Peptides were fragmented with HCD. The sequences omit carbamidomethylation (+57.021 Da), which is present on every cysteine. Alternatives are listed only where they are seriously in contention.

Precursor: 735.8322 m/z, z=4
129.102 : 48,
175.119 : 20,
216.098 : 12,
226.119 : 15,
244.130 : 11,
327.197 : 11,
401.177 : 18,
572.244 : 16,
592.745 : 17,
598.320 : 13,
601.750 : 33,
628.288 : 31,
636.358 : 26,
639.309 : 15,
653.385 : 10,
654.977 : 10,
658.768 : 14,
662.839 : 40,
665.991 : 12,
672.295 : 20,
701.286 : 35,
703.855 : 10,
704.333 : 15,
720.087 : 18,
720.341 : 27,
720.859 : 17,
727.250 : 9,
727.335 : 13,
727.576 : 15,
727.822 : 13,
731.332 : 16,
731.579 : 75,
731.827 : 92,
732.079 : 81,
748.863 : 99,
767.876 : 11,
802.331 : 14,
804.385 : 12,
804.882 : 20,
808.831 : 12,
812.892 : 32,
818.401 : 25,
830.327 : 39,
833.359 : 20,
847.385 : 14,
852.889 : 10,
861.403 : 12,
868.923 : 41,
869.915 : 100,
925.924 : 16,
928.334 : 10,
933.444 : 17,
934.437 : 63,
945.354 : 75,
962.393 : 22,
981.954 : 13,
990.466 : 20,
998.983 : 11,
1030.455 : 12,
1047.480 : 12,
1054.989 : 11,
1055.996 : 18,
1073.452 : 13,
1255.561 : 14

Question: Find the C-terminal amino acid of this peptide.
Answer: Arginine (R)

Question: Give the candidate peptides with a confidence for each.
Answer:
1. REDGNEEDKENQGDETQGQQPPQRR (very strong, 99%)

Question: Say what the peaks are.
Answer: 175.119 y1, 226.119 int(QP), 244.130 int(DK), 327.197 y5^2, 401.177 b3, 572.244 b5, 592.745 b10-H2O^2, 598.320 y10^2, 601.750 b10^2, 636.358 y5-NH3, 653.385 y5, 658.768 b11^2, 662.839 y11^2, 665.991 y17^3, 701.286 b6, 704.333 y18^3, 731.332 precursor-H2O^4, 731.579 precursor-NH3^4, 731.827 precursor-NH3^4 M+1, 732.079 precursor-NH3^4 M+2, 748.863 y13^2, 802.331 a7, 804.385 y14-NH3^2, 804.882 y14-NH3^2 M+1, 808.831 b14^2, 812.892 y14^2, 830.327 b7, 847.385 y22^3, 861.403 y15-NH3^2, 869.915 y15^2, 925.924 y16-NH3^2, 928.334 b8-NH3, 934.437 y16^2, 945.354 b8, 1047.480 y18-NH3^2, 1055.996 y18^2, 1073.452 b9

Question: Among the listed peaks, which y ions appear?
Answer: y1, y5, y10, y11, y13, y14, y15, y16, y17, y18 and y22.

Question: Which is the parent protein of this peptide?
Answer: Y-box-binding protein 1 (YBX1, P67809), residues 256 to 280.